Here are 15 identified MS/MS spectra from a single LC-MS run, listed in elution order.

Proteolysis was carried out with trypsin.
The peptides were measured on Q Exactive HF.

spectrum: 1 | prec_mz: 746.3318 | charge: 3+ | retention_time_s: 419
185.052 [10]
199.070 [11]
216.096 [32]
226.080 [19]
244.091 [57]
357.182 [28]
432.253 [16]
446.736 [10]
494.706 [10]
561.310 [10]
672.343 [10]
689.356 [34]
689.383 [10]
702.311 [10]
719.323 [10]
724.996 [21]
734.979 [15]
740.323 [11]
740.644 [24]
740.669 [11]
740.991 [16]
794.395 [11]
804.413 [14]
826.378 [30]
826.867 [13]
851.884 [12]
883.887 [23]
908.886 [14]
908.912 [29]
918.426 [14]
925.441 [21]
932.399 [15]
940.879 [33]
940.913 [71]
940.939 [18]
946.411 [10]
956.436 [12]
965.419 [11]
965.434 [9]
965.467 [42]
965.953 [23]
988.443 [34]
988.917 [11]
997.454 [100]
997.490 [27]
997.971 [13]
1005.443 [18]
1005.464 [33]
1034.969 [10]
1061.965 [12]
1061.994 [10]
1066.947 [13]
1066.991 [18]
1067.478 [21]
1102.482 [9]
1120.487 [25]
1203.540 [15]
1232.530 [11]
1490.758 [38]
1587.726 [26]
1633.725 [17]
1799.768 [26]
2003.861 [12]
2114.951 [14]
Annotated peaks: 432.253 is y3, 689.356 is y5, 918.426 is y7, 1005.464 is y8, 1120.487 is y9, 826.378 is y13(2+), 883.887 is y14(2+), 940.913 is y15(2+), 997.454 is y16(2+), 1061.965 is y17(2+), 244.091 is b2, 357.182 is b3, 1232.530 is b10, 672.343 is y5-NH3, 988.443 is y8-NH3, 1102.482 is y9-H2O, 1633.725 is y13-H2O, 851.884 is y14-CH4SO(2+), 908.912 is y15-CH4SO(2+), 932.399 is y15-NH3(2+), 988.917 is y16-NH3(2+), 226.080 is b2-H2O, 216.096 is a2, 724.996 is precursor-CH4SO(3+), 740.323 is precursor-H2O(3+), 740.644 is precursor-NH3(3+)
ID: NELNDERVM[+15.9949]DSNDQEKER, 99%

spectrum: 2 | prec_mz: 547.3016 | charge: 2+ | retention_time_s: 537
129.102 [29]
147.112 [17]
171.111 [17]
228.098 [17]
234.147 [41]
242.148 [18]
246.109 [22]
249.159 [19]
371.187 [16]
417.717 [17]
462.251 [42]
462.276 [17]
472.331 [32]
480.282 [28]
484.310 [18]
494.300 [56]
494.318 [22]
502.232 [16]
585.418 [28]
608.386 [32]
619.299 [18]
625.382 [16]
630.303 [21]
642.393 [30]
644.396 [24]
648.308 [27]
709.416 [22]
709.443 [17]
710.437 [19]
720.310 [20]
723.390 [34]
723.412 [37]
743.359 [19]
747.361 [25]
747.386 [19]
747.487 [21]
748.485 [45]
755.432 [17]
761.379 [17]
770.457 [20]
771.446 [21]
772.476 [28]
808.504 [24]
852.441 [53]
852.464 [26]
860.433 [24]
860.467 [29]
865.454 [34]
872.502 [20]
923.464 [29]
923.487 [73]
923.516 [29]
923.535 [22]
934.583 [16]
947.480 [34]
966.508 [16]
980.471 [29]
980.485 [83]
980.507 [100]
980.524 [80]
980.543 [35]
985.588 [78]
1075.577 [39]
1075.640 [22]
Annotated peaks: 147.112 is y1, 234.147 is y2, 480.282 is y4, 608.386 is y5, 723.412 is y6, 852.441 is y7, 923.487 is y8, 462.251 is y8(2+), 980.507 is y9, 171.111 is b2, 242.148 is b3, 371.187 is b4, 761.379 is b7, 860.467 is b8, 947.480 is b9, 129.102 is y1-H2O, 462.276 is y4-H2O, 417.717 is y7-H2O(2+), 743.359 is b7-H2O
ID: LGAEDKFVSK, 99%

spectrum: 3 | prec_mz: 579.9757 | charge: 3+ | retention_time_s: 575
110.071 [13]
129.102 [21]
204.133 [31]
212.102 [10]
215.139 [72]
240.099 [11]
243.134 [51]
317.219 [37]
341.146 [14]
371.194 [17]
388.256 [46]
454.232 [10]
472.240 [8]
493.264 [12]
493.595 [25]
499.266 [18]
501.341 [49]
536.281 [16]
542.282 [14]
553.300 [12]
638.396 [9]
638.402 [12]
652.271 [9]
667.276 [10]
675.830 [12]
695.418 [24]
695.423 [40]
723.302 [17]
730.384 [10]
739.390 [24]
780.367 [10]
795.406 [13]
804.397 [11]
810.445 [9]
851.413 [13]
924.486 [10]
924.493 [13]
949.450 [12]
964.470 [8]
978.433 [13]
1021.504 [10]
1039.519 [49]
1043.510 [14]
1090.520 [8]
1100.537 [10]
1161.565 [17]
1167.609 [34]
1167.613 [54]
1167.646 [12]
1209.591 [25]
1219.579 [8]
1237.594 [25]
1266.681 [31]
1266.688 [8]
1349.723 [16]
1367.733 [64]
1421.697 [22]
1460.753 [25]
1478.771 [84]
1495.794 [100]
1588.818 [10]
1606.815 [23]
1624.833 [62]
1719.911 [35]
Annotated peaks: 204.133 is y2, 317.219 is y3, 388.256 is y4, 501.341 is y5, 638.396 is y6, 695.418 is y7, 810.445 is y8, 924.493 is y9, 1039.519 is y10, 1167.613 is y11, 1266.681 is y12, 1367.733 is y13, 1495.794 is y14, 499.266 is y14(3+), 1624.833 is y15, 542.282 is y15(3+), 243.134 is b2, 371.194 is b3, 472.240 is b4, 1043.510 is b9, 1100.537 is b10, 1237.594 is b11, 675.830 is b12(2+), 1421.697 is b13, 129.102 is y1-H2O, 1021.504 is y10-H2O, 1349.723 is y13-H2O, 1478.771 is y14-NH3, 739.390 is y14-H2O(2+), 1606.815 is y15-H2O, 804.397 is y15-NH3(2+), 454.232 is b4-H2O, 553.300 is b5-H2O, 1219.579 is b11-H2O, 215.139 is a2, 1209.591 is a11, 110.071 is H immonium
ID: LEQTVKDNDGHLALGK, 99%

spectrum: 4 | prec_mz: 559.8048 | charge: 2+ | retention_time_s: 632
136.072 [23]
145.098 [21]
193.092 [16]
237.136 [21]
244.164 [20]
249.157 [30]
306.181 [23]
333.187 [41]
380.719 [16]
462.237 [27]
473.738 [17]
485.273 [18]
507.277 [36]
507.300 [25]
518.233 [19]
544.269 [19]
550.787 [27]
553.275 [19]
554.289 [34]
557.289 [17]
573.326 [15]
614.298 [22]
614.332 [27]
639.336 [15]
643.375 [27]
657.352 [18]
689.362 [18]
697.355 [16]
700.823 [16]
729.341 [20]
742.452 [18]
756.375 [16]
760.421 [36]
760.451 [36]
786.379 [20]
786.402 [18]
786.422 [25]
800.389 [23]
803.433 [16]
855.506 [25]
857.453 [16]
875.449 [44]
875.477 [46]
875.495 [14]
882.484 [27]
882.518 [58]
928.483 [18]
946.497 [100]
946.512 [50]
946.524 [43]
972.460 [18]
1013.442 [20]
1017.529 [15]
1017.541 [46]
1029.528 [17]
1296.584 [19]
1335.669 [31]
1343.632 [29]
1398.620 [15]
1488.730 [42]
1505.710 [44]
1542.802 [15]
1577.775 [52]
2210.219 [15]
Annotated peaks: 333.187 is y2, 462.237 is y3, 760.421 is y6, 380.719 is y6(2+), 875.449 is y7, 946.497 is y8, 1017.541 is y9, 544.269 is b6, 657.352 is b7, 786.402 is b8, 972.460 is b9, 857.453 is y7-H2O, 928.483 is y8-H2O, 639.336 is b7-H2O, 145.098 is a2, 550.787 is precursor-H2O(2+)
ID: TAADGKLEWK, 90%

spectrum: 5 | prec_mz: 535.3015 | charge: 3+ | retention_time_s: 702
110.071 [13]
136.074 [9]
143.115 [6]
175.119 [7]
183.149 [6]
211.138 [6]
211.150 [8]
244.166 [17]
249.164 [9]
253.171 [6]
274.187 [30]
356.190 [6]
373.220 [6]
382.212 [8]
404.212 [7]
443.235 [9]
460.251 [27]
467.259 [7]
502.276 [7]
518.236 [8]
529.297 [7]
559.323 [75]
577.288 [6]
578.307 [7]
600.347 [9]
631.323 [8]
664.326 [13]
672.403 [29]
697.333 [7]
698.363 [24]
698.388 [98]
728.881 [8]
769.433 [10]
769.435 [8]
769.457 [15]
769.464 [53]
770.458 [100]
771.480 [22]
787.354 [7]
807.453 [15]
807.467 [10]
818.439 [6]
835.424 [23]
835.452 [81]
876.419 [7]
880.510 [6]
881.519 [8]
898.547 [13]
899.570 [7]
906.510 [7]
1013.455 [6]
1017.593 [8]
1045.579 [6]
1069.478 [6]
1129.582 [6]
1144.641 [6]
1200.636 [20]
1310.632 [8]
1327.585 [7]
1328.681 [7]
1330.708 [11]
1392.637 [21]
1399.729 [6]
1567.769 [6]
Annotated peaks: 175.119 is y1, 274.187 is y2, 460.251 is y4, 559.323 is y5, 672.403 is y6, 769.457 is y7, 906.510 is y8, 698.388 is b6, 835.452 is b7, 1045.579 is b9, 1144.641 is b10, 1330.708 is b12, 502.276 is y9-H2O(2+), 382.212 is b3-NH3, 529.297 is precursor-H2O(3+), 110.071 is H immonium
ID: LRELADHPLVGEVR, 99%

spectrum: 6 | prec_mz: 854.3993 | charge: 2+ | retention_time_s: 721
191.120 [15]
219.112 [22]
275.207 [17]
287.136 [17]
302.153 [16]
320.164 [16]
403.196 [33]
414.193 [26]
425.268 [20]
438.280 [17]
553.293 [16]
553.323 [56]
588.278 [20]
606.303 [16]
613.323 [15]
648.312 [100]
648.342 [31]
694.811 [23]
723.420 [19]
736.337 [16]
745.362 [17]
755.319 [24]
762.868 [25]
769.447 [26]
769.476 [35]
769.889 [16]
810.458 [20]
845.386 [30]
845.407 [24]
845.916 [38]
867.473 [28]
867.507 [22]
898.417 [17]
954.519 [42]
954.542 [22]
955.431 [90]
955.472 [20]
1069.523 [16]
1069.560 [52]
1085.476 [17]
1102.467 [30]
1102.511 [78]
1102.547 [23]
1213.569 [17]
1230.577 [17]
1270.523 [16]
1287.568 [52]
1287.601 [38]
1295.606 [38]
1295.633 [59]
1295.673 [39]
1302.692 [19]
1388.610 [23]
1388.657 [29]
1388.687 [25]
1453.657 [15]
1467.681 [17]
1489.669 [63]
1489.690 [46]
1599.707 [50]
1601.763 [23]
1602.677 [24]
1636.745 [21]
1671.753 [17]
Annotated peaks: 275.207 is y2, 438.280 is y3, 553.293 is y4, 898.417 is y7, 955.431 is y8, 1102.511 is y9, 1230.577 is y10, 1287.601 is y11, 1388.610 is y12, 694.811 is y12(2+), 1489.690 is y13, 1636.745 is y14, 219.112 is b2, 320.164 is b3, 1270.523 is b12, 1085.476 is y9-NH3, 302.153 is b3-H2O, 403.196 is b4-H2O, 588.278 is b6-H2O, 736.337 is b7-NH3, 191.120 is a2, 845.386 is precursor-H2O(2+), 287.136 is internal TGQ
ID: AFTTGQFGSEEDYKK, 99%

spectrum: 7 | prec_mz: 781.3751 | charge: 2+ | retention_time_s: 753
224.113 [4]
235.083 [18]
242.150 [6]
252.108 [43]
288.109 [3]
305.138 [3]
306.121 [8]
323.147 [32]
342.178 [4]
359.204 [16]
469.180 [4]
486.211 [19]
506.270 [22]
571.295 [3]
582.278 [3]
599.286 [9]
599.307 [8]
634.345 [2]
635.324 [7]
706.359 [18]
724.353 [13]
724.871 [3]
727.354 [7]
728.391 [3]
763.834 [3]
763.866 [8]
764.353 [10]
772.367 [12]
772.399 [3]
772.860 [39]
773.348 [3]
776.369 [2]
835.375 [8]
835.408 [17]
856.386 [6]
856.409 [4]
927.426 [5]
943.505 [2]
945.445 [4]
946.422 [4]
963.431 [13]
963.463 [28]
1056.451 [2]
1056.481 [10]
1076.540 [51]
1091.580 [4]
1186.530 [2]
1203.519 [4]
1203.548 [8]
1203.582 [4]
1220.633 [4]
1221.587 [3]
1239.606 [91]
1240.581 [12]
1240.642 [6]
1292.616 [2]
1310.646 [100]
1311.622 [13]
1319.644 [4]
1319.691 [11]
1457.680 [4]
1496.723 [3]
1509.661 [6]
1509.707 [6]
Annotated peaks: 359.204 is y3, 506.270 is y4, 635.324 is y5, 706.359 is y6, 835.408 is y7, 963.463 is y8, 1076.540 is y9, 1239.606 is y10, 1310.646 is y11, 724.353 is y12(2+), 252.108 is b2, 323.147 is b3, 486.211 is b4, 599.286 is b5, 727.354 is b6, 856.386 is b7, 927.426 is b8, 1056.481 is b9, 1203.548 is b10, 342.178 is y3-NH3, 945.445 is y8-H2O, 946.422 is y8-NH3, 1221.587 is y10-H2O, 1292.616 is y11-H2O, 235.083 is b2-NH3, 305.138 is b3-H2O, 306.121 is b3-NH3, 469.180 is b4-NH3, 582.278 is b5-NH3, 1186.530 is b10-NH3, 224.113 is a2, 772.367 is precursor-H2O(2+), 772.860 is precursor-NH3(2+), 242.150 is internal LQ
ID: NHAYLQEAEFPSR, 99%

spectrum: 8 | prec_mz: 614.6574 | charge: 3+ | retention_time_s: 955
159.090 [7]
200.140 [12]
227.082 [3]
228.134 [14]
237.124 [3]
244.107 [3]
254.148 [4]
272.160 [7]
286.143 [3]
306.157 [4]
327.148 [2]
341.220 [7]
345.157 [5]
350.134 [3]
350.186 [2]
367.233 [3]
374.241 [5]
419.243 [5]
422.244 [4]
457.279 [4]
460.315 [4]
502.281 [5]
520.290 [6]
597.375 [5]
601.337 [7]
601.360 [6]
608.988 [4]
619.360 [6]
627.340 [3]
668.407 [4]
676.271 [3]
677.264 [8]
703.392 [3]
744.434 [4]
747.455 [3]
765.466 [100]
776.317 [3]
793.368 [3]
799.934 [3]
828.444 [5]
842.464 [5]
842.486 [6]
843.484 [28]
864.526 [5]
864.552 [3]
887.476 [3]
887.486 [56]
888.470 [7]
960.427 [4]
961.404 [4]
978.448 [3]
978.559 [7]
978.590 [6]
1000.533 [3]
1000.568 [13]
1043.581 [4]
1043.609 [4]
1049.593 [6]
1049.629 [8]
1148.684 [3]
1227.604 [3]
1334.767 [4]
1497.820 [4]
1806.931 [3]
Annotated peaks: 460.315 is y4, 597.375 is y5, 668.407 is y6, 765.466 is y7, 864.526 is y8, 978.559 is y9, 1049.593 is y10, 1148.684 is y11, 1334.767 is y13, 1497.820 is y14, 799.934 is y15(2+), 828.444 is y16(2+), 244.107 is b2, 345.157 is b3, 978.448 is b9, 747.455 is y7-H2O, 327.148 is b3-H2O, 676.271 is b6-H2O, 960.427 is b9-H2O, 961.404 is b9-NH3, 1227.604 is b12-H2O, 608.988 is precursor-NH3(3+), 286.143 is internal GEV, 306.157 is internal PAH, 350.134 is internal YGE, 419.243 is internal PAHL, 520.290 is internal PAHLT, 619.360 is internal PAHLTV, 159.090 is W immonium
ID: WGTYGEVANVPAHLTVK, 99%

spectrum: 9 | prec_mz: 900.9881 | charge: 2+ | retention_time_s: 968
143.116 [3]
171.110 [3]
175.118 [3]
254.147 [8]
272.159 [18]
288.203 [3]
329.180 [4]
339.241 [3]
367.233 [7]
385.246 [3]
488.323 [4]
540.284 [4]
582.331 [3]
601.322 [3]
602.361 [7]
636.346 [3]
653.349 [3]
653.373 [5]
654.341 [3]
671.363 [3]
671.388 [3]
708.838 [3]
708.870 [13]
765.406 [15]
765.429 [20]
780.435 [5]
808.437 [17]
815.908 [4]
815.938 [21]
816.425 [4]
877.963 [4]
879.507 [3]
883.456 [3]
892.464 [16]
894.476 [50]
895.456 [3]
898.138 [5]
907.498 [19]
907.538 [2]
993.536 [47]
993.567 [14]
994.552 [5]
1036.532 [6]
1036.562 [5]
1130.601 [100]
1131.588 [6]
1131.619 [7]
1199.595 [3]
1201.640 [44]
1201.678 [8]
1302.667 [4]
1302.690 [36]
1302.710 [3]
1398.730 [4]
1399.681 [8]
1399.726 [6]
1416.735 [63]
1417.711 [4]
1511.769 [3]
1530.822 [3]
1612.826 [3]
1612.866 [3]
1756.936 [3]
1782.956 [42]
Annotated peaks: 175.118 is y1, 288.203 is y2, 488.323 is y4, 602.361 is y5, 765.429 is y6, 894.476 is y7, 993.536 is y8, 1130.601 is y9, 1201.640 is y10, 601.322 is y10(2+), 1302.690 is y11, 1416.735 is y12, 708.870 is y12(2+), 765.406 is y13(2+), 815.938 is y14(2+), 171.110 is b2, 272.159 is b3, 385.246 is b4, 671.363 is b7, 808.437 is b8, 907.498 is b9, 1036.532 is b10, 1199.595 is b11, 1398.730 is y12-H2O, 1399.681 is y12-NH3, 1511.769 is y13-H2O, 1612.826 is y14-H2O, 254.147 is b3-H2O, 367.233 is b4-H2O, 582.331 is b6-H2O, 653.373 is b7-H2O, 654.341 is b7-NH3, 143.116 is a2, 780.435 is a8, 879.507 is a9, 892.464 is precursor-NH3(2+), 1399.726 is y12-H2O iso1
ID: GITINTAHVEYNSLIR, 99%

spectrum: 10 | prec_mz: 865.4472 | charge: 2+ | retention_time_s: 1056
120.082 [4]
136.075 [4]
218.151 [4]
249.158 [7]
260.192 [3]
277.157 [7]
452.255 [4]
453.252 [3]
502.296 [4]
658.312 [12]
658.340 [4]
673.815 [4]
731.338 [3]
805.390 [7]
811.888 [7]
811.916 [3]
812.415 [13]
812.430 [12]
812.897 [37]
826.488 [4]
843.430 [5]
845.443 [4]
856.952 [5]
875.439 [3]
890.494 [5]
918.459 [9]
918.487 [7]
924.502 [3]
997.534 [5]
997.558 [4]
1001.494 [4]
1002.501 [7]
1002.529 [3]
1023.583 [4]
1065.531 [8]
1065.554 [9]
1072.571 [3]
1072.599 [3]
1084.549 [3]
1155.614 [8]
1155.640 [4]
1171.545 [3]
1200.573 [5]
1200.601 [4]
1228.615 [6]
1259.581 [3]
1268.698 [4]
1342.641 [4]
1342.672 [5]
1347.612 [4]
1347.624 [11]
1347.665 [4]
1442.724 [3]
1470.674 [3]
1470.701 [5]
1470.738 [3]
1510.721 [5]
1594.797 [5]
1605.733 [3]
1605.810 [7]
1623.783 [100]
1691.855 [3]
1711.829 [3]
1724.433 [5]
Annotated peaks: 260.192 is y2, 502.296 is y4, 812.430 is y6, 1072.571 is y8, 658.312 is b6, 805.390 is b7, 918.459 is b8, 1065.531 is b9, 1228.615 is b10, 1342.641 is b11, 1470.701 is b12, 1200.601 is a10, 856.952 is precursor-NH3(2+), 120.082 is F immonium, 136.075 is Y immonium
ID: VRSEADFIFYNQLK, 99%

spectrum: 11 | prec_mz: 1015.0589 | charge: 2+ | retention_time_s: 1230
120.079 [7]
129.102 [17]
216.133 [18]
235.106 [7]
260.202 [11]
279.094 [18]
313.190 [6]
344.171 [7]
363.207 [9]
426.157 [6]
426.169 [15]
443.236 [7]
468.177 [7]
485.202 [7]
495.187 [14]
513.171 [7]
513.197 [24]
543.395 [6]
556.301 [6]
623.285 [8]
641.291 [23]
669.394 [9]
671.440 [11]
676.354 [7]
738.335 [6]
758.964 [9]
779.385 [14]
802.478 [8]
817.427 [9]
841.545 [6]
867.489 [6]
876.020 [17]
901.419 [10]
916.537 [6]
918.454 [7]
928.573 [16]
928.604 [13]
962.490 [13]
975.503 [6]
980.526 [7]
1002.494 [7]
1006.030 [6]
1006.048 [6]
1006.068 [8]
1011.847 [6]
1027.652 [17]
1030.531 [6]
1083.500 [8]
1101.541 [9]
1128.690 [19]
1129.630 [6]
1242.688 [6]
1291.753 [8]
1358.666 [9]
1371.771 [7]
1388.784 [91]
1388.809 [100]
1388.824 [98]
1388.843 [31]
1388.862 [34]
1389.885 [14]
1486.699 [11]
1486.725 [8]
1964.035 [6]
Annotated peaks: 260.202 is y2, 543.395 is y5, 671.440 is y6, 841.545 is y8, 928.573 is y9, 1027.652 is y10, 1128.690 is y11, 1291.753 is y12, 1388.809 is y13, 758.964 is y14(2+), 802.478 is y15(2+), 876.020 is y16(2+), 279.094 is b2, 426.169 is b3, 513.197 is b4, 641.291 is b5, 738.335 is b6, 901.419 is b7, 1101.541 is b9, 623.285 is b11(2+), 1358.666 is b12, 1486.725 is b13, 779.385 is b14(2+), 129.102 is y1-H2O, 1371.771 is y13-NH3, 867.489 is y16-NH3(2+), 495.187 is b4-H2O, 1083.500 is b9-H2O, 485.202 is a4, 1006.048 is precursor-H2O(2+), 216.133 is internal SK, 235.106 is internal FS, 313.190 is internal SKP, 120.079 is F immonium
ID: YDFSKPYTVSGIQALVLK, 99%

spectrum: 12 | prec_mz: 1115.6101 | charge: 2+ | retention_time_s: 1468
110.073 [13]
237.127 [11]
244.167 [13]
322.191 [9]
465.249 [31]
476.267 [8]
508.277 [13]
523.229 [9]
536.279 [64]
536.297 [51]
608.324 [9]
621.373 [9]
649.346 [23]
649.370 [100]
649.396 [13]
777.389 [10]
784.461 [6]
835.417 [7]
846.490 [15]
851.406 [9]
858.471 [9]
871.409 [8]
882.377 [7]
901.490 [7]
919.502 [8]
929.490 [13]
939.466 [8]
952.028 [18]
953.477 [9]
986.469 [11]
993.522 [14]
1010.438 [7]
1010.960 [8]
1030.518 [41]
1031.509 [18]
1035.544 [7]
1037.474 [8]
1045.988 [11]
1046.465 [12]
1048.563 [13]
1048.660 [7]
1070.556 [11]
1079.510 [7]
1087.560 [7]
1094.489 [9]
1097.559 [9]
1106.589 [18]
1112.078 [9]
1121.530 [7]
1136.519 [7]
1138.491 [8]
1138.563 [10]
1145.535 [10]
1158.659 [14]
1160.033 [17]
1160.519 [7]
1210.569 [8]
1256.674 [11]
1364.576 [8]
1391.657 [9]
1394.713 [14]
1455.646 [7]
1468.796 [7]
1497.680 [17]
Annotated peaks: 476.267 is y4, 846.490 is y8, 1158.659 is y11, 952.028 is y17(2+), 465.249 is b4, 536.279 is b5, 649.370 is b6, 1256.674 is b11, 919.502 is b17-H2O(2+), 621.373 is a6, 1106.589 is precursor-H2O(2+), 110.073 is H immonium
ID: DLVHAIPYYAIQSGLLTVEK, 90%

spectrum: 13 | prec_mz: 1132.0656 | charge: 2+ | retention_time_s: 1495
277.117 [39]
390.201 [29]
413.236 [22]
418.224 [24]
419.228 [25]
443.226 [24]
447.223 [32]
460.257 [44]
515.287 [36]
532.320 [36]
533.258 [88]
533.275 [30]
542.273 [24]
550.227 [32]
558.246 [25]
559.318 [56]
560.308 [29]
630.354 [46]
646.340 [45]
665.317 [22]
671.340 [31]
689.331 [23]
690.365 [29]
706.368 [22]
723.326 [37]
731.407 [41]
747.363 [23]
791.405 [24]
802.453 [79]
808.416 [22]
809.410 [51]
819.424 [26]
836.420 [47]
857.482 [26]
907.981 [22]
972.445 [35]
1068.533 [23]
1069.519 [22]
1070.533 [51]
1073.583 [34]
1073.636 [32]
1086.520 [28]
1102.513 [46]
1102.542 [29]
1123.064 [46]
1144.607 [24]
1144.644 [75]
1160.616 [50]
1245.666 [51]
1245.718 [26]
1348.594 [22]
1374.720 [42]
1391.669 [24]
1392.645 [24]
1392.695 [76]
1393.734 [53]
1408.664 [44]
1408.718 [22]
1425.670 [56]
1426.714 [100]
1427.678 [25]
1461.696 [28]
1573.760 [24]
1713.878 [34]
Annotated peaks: 460.257 is y4, 559.318 is y5, 630.354 is y6, 731.407 is y7, 802.453 is y8, 1073.583 is y11, 1144.644 is y12, 1245.666 is y13, 1374.720 is y14, 1713.878 is y17, 907.981 is y18(2+), 1348.594 is b13, 1461.696 is b14, 443.226 is y4-NH3, 1123.064 is precursor-H2O(2+)
ID: FDADTPLEETASALATAVQQGK, 99%

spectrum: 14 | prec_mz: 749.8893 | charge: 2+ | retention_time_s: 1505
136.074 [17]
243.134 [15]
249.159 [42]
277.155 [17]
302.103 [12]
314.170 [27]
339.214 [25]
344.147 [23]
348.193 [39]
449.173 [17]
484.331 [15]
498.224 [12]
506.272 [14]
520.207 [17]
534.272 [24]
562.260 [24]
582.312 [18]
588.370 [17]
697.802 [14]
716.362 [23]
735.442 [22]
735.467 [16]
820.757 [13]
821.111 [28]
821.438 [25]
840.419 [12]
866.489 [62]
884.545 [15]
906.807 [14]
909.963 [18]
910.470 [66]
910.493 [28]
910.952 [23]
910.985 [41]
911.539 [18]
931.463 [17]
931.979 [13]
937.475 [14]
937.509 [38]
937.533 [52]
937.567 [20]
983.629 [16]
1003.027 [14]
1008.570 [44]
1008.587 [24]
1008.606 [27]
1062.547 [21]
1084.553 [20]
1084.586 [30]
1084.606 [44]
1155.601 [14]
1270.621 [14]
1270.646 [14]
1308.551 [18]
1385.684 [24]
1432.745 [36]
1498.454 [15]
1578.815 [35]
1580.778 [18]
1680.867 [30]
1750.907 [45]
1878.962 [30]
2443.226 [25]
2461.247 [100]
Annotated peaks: 588.370 is y5, 735.442 is y6, 866.489 is y7, 937.509 is y8, 1084.586 is y9, 1155.601 is y10, 1270.646 is y11, 1385.684 is y12, 344.147 is b3, 562.260 is b5
ID: IDDAFAMFNTLLK, 99%

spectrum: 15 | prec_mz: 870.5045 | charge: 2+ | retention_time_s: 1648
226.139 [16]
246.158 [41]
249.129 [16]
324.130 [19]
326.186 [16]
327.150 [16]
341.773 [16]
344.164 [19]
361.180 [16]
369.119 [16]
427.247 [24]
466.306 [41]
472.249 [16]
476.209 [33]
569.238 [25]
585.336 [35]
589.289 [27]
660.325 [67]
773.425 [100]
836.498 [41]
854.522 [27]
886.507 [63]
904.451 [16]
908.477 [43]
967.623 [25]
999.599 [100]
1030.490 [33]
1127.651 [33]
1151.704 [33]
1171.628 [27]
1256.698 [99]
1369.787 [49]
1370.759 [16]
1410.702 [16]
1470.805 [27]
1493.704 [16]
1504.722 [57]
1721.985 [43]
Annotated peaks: 246.158 is y2, 361.180 is y3, 476.209 is y4, 589.289 is y5, 660.325 is y6, 773.425 is y7, 886.507 is y8, 999.599 is y9, 1127.651 is y10, 1256.698 is y11, 1369.787 is y12, 1470.805 is y13, 854.522 is b8, 1151.704 is b11, 344.164 is y3-NH3, 466.306 is b5-H2O, 836.498 is b8-H2O
ID: GVLTIEQLLLAIDDAR, 99%